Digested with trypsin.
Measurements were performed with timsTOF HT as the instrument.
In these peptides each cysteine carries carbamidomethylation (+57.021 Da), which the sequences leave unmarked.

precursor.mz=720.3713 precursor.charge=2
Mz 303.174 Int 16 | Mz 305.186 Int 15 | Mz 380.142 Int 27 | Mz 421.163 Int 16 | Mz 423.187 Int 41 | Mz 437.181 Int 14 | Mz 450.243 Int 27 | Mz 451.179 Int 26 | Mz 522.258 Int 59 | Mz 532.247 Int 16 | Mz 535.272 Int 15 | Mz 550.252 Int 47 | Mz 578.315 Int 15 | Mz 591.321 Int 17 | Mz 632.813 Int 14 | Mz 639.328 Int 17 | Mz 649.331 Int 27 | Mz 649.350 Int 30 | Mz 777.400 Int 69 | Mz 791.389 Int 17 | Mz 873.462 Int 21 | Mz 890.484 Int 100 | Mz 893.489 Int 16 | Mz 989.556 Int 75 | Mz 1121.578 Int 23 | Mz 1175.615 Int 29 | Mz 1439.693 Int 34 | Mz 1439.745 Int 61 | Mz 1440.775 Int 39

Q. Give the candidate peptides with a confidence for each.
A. YTDAVIQAQFQR
Conf.: 99%

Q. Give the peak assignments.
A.
303.174	y2
380.142	b3
423.187	a4
450.243	y3
451.179	b4
522.258	a5
532.247	b5-H2O
550.252	b5
578.315	y4
649.350	y5
777.400	y6
791.389	b7
873.462	y7-NH3
890.484	y7
989.556	y8
1175.615	y10

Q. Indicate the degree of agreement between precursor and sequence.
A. That is an error of +5.3 ppm, since the calculated m/z is 720.3675.